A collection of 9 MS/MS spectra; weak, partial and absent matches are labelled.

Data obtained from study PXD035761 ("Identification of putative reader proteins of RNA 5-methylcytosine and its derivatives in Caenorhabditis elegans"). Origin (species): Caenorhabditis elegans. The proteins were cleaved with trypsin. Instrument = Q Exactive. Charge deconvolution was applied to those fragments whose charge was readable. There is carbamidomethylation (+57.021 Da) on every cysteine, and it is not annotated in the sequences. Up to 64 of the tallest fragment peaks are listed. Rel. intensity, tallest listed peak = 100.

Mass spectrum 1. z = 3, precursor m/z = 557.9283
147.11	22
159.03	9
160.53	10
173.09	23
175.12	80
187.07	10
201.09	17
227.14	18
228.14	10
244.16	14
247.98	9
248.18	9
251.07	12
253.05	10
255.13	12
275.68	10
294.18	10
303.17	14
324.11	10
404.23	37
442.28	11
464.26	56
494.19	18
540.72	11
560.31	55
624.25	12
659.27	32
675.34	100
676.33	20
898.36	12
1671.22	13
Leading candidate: HPEDYQQVDGVTAGR [fairly confident]
Molecular formula: C70H106N22O26
Calculated monoisotopic mass: 1670.7649 Da
Explained intensity: 48%
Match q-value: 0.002
From protein: Ral GTPase-activating protein subunit alpha/beta N-terminal domain-containing protein (hgap-2, A0A1I6CM66)
Ion assignments: y7 at 675.34; y1 at 175.12; y6 at 560.31; y4 at 404.23; int. TA at 173.09; y3 at 303.17; b5-H2O at 624.25; b7 at 898.36

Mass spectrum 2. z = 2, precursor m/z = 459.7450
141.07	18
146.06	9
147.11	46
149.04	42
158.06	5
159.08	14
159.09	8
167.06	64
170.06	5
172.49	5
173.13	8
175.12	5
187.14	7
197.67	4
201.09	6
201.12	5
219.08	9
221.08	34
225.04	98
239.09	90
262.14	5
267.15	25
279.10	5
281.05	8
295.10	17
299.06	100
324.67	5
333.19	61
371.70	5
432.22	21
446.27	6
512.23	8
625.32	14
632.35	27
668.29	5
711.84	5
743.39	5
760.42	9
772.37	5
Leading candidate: GTQWIWK [fairly confident]
Molecular formula: C45H63N11O10
Calculated monoisotopic mass: 917.4759 Da
Explained intensity: 24%
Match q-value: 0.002
From protein: Mediator of RNA polymerase II transcription subunit 17 (mdt-17, Q9NAL4)
Ion assignments: y2 at 333.19; y1 at 147.11; y4 at 632.35; b2-H2O at 141.07; b2 at 159.08; y5 at 760.42; imm W at 159.09; y3 at 446.27; y5-NH3 at 743.39; b6 at 772.37

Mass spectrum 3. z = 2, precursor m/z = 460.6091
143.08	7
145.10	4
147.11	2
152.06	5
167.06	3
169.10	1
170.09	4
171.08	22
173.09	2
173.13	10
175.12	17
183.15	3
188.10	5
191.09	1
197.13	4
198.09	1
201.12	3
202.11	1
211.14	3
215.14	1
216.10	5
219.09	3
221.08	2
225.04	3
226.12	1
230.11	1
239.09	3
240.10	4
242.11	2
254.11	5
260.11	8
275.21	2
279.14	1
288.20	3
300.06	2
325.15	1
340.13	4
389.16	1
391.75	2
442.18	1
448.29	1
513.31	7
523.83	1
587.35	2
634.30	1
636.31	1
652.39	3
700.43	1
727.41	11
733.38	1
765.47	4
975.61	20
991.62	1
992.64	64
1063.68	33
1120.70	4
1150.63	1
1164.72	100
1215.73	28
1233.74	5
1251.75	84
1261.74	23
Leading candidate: no reliable match

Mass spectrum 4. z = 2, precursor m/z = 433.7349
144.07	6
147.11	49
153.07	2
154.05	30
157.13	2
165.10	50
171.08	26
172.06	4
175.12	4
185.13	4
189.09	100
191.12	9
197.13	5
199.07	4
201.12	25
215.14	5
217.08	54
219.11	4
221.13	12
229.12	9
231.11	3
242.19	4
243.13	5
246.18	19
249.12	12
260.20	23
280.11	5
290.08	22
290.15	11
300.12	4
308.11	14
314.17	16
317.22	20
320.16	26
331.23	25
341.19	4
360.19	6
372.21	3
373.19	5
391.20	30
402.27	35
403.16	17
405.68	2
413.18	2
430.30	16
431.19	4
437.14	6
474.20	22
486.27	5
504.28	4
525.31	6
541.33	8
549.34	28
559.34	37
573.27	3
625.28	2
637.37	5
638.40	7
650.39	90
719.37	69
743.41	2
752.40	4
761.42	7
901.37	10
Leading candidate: SETFAALK [confident]
Molecular formula: C39H63N9O13
Calculated monoisotopic mass: 865.4545 Da
Explained intensity: 47%
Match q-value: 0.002
From protein: HMG box domain-containing protein (penr-1, O16487)
Ion assignments: a2 at 189.09; y6 at 650.39; b2 at 217.08; y1 at 147.11; y4 at 402.27; int. TFAA at 391.20; y5 at 549.34; int. TFA at 320.16; y3 at 331.23; y2 at 260.20; int. FAA at 290.15; y7-H2O at 761.42; b3-H2O at 300.12; y2-H2O at 242.19; b2-H2O at 199.07

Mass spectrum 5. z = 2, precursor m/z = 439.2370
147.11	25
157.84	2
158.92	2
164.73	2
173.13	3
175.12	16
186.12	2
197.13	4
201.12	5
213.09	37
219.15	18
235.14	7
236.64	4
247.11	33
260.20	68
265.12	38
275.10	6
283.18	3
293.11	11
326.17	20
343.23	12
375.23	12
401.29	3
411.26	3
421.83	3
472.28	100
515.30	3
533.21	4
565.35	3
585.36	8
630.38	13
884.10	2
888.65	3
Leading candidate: EYLPDIK [fairly confident]
Molecular formula: C41H64N8O13
Calculated monoisotopic mass: 876.4593 Da
Explained intensity: 69%
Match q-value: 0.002
From protein: glutamine--fructose-6-phosphate transaminase (isomerizing) (gfat-1, Q19130)
Ion assignments: y4 at 472.28; y2 at 260.20; a2 at 265.12; int. PD at 213.09; y1 at 147.11; int. LPD at 326.17; y3 at 375.23; b2 at 293.11; y5 at 585.36; b2-H2O at 275.10; y4²⁺ at 236.64

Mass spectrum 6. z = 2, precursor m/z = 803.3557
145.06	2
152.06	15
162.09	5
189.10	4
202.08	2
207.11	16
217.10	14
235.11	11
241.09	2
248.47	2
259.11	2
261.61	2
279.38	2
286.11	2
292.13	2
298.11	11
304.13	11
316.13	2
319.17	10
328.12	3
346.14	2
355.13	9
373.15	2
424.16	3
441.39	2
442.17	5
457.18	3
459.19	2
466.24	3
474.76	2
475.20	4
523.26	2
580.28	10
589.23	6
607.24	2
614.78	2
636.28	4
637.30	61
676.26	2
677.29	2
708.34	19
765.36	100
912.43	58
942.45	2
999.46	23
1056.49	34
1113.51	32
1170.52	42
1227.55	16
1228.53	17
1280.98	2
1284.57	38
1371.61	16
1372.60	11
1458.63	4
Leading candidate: not identified

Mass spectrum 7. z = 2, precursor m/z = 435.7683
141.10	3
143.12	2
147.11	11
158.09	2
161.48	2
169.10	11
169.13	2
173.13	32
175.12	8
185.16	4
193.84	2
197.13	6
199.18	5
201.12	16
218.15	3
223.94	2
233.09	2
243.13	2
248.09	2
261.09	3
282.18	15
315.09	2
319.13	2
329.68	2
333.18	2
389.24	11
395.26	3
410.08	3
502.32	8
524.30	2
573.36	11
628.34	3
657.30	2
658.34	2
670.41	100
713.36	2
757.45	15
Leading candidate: ISPALLEK [confident]
Molecular formula: C40H71N9O12
Calculated monoisotopic mass: 869.5222 Da
Explained intensity: 79%
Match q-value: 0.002
From protein: Probable S-adenosylmethionine synthase 1 (sams-1, O17680)
Ion assignments: y6 at 670.41; a2 at 173.13; b2 at 201.12; int. PAL at 282.18; y7 at 757.45; int. PA at 169.10; y3 at 389.24; y1 at 147.11; y5 at 573.36; y4 at 502.32; int. PA-CO at 141.10; int. PALL at 395.26; int. LE at 243.13

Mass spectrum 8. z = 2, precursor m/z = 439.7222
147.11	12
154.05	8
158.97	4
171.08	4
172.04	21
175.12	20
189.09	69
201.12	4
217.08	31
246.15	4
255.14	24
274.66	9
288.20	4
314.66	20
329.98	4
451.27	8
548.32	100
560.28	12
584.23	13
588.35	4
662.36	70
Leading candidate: SENPYLR [fairly confident]
Molecular formula: C38H59N11O13
Calculated monoisotopic mass: 877.4294 Da
Explained intensity: 70%
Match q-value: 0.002
From protein: Large ribosomal subunit protein eL18 (rpl-18, O45946)
Ion assignments: y4 at 548.32; y5 at 662.36; a2 at 189.09; b2 at 217.08; y1 at 175.12; y4²⁺ at 274.66; y3 at 451.27; y2 at 288.20

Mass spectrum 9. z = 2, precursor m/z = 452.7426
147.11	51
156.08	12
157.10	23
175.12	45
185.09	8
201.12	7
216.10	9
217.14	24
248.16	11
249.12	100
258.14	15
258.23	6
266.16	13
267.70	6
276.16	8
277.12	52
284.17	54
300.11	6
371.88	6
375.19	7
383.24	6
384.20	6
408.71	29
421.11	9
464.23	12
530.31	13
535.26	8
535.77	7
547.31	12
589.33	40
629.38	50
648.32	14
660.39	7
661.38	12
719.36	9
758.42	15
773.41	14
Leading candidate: no peptide assigned